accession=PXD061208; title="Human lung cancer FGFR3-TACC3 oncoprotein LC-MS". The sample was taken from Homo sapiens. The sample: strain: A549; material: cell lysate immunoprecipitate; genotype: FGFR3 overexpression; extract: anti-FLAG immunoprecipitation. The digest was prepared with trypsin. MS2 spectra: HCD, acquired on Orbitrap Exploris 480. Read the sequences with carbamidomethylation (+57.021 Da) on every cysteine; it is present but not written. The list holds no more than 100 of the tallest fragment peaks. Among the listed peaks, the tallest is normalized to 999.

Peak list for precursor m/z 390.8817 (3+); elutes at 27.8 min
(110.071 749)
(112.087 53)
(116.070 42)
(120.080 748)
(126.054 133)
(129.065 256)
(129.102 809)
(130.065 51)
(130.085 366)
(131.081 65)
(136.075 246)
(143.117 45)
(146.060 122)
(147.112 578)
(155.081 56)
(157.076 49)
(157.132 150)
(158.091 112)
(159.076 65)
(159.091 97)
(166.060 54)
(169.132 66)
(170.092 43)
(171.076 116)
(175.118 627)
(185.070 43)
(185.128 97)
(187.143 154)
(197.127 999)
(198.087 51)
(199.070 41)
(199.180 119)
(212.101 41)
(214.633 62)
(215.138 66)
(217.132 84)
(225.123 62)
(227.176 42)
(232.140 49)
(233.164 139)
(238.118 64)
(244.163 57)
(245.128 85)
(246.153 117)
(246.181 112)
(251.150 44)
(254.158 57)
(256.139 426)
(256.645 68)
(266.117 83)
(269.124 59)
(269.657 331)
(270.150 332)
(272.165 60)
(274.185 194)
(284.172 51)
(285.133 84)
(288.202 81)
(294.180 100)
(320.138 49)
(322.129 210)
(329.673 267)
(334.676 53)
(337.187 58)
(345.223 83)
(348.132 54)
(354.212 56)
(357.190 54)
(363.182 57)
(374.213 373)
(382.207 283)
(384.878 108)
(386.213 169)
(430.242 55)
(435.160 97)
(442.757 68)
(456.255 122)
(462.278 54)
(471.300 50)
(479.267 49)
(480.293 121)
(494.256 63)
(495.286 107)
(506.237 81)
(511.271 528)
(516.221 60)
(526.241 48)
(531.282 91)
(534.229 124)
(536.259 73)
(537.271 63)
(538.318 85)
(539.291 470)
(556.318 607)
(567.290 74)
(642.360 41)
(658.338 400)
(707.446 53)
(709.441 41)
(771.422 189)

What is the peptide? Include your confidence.
QSALLFHQAR (99%)

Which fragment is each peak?
mz,ion
175.118,y1 +R
246.153,y2 +A
374.213,y3 +Q
511.271,y4 +H
256.139,y4(2+)
658.338,y5 +F
329.673,y5(2+)
771.422,y6 +L
386.213,y6(2+)
442.757,y7(2+) +L
158.091,y1-NH3
357.190,y3-NH3
198.087,b2-H2O
199.070,b2-NH3
269.124,b3-H2O
382.207,b4-H2O
495.286,b5-H2O
642.360,b6-H2O
384.878,parent-H2O(3+)
110.071,imm. H
112.087,imm. R-NH3
120.080,imm. F

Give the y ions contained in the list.
y1, y2, y3, y4, y5, y6 and y7.

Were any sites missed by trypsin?
None present.